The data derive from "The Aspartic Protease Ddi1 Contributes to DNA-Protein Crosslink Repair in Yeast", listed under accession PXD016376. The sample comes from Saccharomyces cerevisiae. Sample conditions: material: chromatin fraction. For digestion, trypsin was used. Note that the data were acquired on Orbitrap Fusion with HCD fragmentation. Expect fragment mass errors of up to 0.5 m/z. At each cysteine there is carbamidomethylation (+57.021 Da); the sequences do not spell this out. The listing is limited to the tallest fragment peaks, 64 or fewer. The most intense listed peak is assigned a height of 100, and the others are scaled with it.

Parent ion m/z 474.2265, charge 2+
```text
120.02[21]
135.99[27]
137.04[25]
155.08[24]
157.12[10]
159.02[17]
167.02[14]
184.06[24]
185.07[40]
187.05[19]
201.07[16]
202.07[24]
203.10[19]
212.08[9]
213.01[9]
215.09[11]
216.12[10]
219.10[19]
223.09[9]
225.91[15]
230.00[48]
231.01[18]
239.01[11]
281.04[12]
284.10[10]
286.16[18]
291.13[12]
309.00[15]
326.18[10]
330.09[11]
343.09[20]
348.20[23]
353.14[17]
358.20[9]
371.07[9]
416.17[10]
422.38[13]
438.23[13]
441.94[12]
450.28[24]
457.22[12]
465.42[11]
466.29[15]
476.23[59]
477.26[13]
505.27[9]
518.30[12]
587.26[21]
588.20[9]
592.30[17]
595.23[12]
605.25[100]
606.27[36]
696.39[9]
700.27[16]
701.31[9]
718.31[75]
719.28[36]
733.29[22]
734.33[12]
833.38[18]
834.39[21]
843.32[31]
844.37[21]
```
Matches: {"NDLEQYR[+10.0083]": "confident"}
Mods: a heavy SILAC label on R7
Chemical formula: C33[13C]6H60N8[15N]4O15
Calculated mass: 946.4384 Da
Precursor mass error: +0.1 ppm
Bond coverage: 6 of 6
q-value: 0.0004
Protein match: V-type proton ATPase subunit a, vacuolar isoform (VPH1, P32563)
Protein's organism: Saccharomyces cerevisiae
Residues the ladder does not order: none
Annotated peaks:
* 185.07 = y1
* 348.20 = y2
* 476.23 = y3
* 605.25 = y4
* 718.31 = y5
* 833.38 = y6
* 230.00 = b2
* 343.09 = b3
* 167.02 = y1-H2O
* 330.09 = y2-H2O
* 587.26 = y4-H2O
* 700.27 = y5-H2O
* 212.08 = b2-H2O
* 213.01 = b2-NH3
* 326.18 = b3-NH3
* 202.07 = a2
* 465.42 = precursor-H2O 2+
* 135.99 = immonium Y
* 477.26 = y3 M+1
* 606.27 = y4 M+1
* 719.28 = y5 M+1